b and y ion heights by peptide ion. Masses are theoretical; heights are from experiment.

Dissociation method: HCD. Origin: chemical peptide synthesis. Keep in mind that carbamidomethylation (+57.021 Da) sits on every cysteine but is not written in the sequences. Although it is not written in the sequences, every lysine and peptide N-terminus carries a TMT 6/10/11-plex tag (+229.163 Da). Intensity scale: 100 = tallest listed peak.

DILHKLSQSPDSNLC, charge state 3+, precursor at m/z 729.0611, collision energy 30
BEGIN PEAKS
179.048: 72 = y1
292.133: 34 = y2
345.197: 10 = b1
354.716: 3 = b4²⁺
406.175: 2 = y3
458.281: 6 = b2
493.208: 2 = y4
533.345: 28 = b5²⁺
571.365: 11 = b3
589.887: 32 = b6²⁺
633.403: 19 = b7²⁺
697.432: 51 = b8²⁺
705.287: 11 = y6
708.424: 8 = b4
740.948: 68 = b9²⁺
789.474: 2 = b10²⁺
792.319: 3 = y7
846.988: 35 = b11²⁺
890.504: 13 = b12²⁺
947.525: 100 = b13²⁺
1004.067: 25 = b14²⁺
END PEAKS

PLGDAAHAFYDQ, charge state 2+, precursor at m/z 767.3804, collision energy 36
BEGIN PEAKS
147.076: 7 = y1
262.103: 10 = y2
425.167: 3 = y3
440.307: 3 = b2
446.248: 100 = b7²⁺
481.766: 70 = b8²⁺
497.328: 1 = b3
555.301: 15 = b9²⁺
572.235: 1 = y4
612.355: 15 = b4
636.832: 2 = b10²⁺
683.393: 16 = b5
694.346: 9 = b11²⁺
754.430: 63 = b6
780.331: 2 = y6
891.489: 8 = b7
962.526: 4 = b8
END PEAKS

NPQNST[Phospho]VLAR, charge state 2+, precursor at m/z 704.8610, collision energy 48
BEGIN PEAKS
175.119: 92 = y1
246.156: 19 = y2
344.213: 100 = b1
359.240: 13 = y3
441.266: 9 = b2
458.309: 22 = y4
569.324: 28 = b3
683.367: 16 = b4
770.399: 4 = b5
END PEAKS

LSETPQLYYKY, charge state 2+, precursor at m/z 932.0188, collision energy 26
BEGIN PEAKS
343.254: 31 = b1
430.286: 9 = b2
539.339: 20 = y2
559.329: 36 = b3
660.377: 75 = b4
702.402: 26 = y3
841.482: 100 = b10²⁺
865.466: 29 = y4
885.488: 17 = b6
978.550: 11 = y5
998.572: 26 = b7
1106.608: 5 = y6
1161.635: 25 = b8
1203.661: 100 = y7
1304.709: 38 = y8
1324.699: 15 = b9
1520.783: 43 = y10
END PEAKS

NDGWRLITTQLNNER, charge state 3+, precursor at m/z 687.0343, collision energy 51
BEGIN PEAKS
175.119: 100 = y1
304.162: 14 = y2
344.213: 38 = b1
418.204: 10 = y3
429.725: 26 = b5²⁺
459.240: 95 = b2
486.267: 8 = b6²⁺
516.262: 66 = b3
532.247: 9 = y4
542.809: 4 = b7²⁺
593.333: 2 = b8²⁺
645.331: 6 = y5
702.341: 17 = b4
707.886: 1 = b10²⁺
773.390: 4 = y6
874.438: 4 = y7
975.485: 5 = y8
1088.569: 3 = y9
1201.654: 2 = y10
END PEAKS